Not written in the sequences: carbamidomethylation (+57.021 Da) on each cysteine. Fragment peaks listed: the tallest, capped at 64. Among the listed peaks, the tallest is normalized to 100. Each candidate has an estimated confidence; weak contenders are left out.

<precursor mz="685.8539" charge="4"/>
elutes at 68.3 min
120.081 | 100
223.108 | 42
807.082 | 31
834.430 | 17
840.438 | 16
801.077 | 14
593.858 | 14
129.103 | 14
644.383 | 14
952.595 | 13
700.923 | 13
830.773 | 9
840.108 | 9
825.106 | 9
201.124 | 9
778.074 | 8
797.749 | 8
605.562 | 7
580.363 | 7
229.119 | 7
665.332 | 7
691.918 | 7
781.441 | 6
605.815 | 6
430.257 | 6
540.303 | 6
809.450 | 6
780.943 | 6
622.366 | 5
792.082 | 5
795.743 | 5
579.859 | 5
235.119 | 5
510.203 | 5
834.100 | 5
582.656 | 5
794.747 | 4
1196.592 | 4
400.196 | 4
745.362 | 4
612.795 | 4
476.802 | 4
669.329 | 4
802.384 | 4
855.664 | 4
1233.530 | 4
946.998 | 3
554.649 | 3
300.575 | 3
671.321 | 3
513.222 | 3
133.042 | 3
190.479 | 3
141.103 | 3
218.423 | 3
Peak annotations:
  223.108 y2+
  229.119 b2+
  952.595 b8+
  476.802 b8++
  593.858 b10++
  644.383 b11++
  700.923 b12++
  780.943 b13++
  809.450 b14++
  582.656 b16+++
  778.074 b21+++
  807.082 b22+++
  840.108 b23+++
  691.918 b12-H2O++
  201.124 a2+
  235.119 internal PH
  120.081 imm F
  133.042 imm C(cam)
  781.441 b13++ iso1
  840.438 b23+++ iso1
Leading candidate: DLIKQRVVPHTLCGAGSNDRNSVFG (strong)
Modifications: only the fixed ones; Monoisotopic mass: 2739.3875 Da; Matched intensity: 61%; Cleavages seen: 11 of 24; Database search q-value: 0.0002; Residues whose order the peaks leave open: D1-L2, I3-V8, P9-H10, A15-G16, S17-N21, F24-G25

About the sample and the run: Cleaved with Asp-N. Precursors were fragmented using HCD; instrument: Orbitrap Exploris 480.